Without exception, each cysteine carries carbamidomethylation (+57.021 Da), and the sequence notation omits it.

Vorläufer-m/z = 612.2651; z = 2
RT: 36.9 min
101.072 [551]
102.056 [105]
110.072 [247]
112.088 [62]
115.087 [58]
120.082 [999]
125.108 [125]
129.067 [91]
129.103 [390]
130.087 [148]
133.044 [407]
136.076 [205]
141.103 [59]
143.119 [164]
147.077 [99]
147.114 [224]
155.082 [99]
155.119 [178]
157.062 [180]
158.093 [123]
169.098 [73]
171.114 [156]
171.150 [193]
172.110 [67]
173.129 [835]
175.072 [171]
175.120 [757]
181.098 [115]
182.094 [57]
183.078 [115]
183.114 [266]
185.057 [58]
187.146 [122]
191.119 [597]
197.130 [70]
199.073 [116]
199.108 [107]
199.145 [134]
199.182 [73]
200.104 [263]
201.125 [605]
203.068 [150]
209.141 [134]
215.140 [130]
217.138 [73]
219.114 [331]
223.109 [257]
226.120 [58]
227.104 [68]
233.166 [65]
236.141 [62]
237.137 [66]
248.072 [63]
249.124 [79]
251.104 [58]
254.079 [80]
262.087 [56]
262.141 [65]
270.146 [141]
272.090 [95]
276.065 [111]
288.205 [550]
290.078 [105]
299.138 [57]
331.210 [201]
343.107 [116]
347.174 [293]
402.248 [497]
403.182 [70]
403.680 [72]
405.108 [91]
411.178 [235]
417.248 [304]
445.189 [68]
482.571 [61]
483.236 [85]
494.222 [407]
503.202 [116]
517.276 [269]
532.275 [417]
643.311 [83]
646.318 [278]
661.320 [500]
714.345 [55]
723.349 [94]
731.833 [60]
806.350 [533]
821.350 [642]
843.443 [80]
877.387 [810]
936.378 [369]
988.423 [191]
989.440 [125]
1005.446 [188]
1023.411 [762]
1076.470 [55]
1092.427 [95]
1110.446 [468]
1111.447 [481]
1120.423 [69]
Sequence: LSSDCEDQ(+0.98)IR
Reliability: fairly confident, 90%
Share of listed intensity explained: 39%
Bonds covered: 9 of 9
Source protein: Golgi apparatus protein 1 (GLG1, Q92896)
Position in protein: 980-989
Observed mass: 1222.516 Da
Annotated peaks:
ion	m/z
imm E	102.056
imm R-NH3	112.088
imm C(cam)	133.044
y1-NH3+	158.093
a2+	173.129
y1+	175.120
b2-H2O+	183.114
b2+	201.125
b3-H2O+	270.146
y2+	288.205
b4+	403.182
internal DCE	405.108
y6++	411.178
y3+	417.248
y8-H2O++	503.202
y4+	532.275
y5-H2O+	643.311
y5+	661.320
y6+	821.350
y7+	936.378
y8+	1023.411
y9-H2O+	1092.427
y9+	1110.446
y9+ isotope	1111.447

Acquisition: The sample analysed here came from Homo sapiens. The sample: method: Q Exactive, LC-MS/MS. Digested with trypsin. Fragmentation used: HCD.